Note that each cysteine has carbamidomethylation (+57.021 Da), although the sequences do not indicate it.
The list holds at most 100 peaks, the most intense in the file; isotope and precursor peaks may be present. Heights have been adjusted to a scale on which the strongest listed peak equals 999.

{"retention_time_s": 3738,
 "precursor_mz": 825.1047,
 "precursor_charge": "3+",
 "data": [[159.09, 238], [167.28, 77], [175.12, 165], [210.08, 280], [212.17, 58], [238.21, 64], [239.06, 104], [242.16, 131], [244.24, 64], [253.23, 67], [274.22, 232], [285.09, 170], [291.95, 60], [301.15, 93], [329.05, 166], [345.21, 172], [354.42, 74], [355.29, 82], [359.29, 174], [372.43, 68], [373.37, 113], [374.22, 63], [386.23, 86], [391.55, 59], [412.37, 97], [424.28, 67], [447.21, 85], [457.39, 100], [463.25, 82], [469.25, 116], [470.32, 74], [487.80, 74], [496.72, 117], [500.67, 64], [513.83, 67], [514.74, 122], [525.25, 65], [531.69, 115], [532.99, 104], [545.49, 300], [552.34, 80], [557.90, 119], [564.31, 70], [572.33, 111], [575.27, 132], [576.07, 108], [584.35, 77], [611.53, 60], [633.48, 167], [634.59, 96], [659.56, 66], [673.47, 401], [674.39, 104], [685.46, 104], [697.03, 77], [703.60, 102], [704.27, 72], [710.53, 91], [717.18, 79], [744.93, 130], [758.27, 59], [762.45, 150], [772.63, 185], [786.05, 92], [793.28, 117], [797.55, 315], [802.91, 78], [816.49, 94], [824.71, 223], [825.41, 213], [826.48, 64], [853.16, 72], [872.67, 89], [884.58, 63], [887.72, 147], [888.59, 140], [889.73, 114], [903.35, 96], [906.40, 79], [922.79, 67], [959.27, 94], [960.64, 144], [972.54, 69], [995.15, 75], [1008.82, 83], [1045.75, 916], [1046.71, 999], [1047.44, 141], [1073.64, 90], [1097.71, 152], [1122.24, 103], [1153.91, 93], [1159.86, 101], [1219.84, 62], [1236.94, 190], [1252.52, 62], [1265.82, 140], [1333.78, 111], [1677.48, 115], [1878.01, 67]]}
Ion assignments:
* 797.55 = y7
* 359.29 = y3
* 345.21 = a3
* 633.48 = y12^2+
* 175.12 = y1
* 1097.71 = y10
* 887.72 = b17^2+
* 1265.82 = y12
* 242.16 = b2
* 744.93 = y21^3+
* 469.25 = b4-NH3 or y4-H2O
* 373.37 = b3
* 959.27 = y18^2+
* 355.29 = b3-H2O
* 391.55 = b7^2+
Best match: IQMLASHNLLSPANGEPNVKPSR
Reliability: 99%
Alternative assignments: none in contention
Modifications: none
Elemental formula: C106H177N33O33S
Share of listed intensity explained: 17%
Bond coverage: 10 of 22
From protein: DNA-directed RNA polymerase subunit beta' (rpoC, Q9RVW0)
Position in protein: 778-800
Taxon: Deinococcus radiodurans

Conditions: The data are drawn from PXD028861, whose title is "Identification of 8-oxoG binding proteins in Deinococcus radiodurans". The sample is from Deinococcus radiodurans R1 = ATCC 13939 = DSM 20539. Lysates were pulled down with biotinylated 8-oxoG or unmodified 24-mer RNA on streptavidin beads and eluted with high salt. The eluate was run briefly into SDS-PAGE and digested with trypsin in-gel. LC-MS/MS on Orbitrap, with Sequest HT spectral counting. Sample conditions: strain: R1 (ATCC 13939); material: whole-cell lysate; genotype: wild type; treatment: 8-oxoG-modified RNA bait; medium: TGY; time: harvested at OD600 0.8; extract: RNA affinity pull-down eluate. The protease used was trypsin. Ion dissociation was performed by HCD. Fragment tolerance: 0.5 m/z.